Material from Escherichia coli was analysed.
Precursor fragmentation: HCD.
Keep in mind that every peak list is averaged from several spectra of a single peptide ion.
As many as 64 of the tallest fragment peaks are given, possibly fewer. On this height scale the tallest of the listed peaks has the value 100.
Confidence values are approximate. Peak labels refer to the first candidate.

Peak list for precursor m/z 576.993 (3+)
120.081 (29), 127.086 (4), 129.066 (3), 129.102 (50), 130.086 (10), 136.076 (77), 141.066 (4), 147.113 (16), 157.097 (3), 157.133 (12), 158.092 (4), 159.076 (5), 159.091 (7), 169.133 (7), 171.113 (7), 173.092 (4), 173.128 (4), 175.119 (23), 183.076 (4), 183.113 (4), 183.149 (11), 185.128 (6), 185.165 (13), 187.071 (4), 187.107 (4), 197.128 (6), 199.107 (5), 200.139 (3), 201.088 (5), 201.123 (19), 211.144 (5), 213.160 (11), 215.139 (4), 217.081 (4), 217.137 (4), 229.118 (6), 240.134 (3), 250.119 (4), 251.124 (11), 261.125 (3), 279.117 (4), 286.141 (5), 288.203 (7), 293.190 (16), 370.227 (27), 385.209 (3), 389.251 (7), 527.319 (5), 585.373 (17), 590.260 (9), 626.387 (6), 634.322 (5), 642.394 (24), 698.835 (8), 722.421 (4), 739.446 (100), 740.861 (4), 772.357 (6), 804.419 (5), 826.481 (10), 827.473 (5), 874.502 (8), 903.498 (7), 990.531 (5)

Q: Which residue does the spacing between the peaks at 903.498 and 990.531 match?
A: Measured gap 87.033 versus residue mass 87.032: a match to serine (S).

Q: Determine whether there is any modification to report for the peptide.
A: None to report.

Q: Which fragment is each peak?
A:
- 136.076: imm(Y)
- 158.092: y1-NH3
- 159.076: internal AD-CO
- 169.133: internal PV-CO
- 175.119: y1
- 185.165: internal VI-CO
- 187.071: internal AD
- 197.128: internal PV
- 200.139: internal KA
- 213.160: internal VI
- 215.139: internal IT
- 286.141: internal ADV
- 293.190: y5 2+
- 370.227: y7 2+
- 385.209: internal ADVV
- 389.251: y3
- 527.319: b5
- 585.373: y5
- 626.387: b6
- 642.394: y6
- 722.421: b7-H2O
- 739.446: y7
- 826.481: y8
- 827.473: y8 isotope
- 903.498: b8
- 990.531: b9

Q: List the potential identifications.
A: IKADVVNYSPGPVITR
Confidence in the match: 0.98

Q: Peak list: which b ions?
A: b5, b6, b8 and b9.

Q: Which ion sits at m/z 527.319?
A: m/z 527.319 represents b5, namely the first 5 residues (IKADV), charge 1+.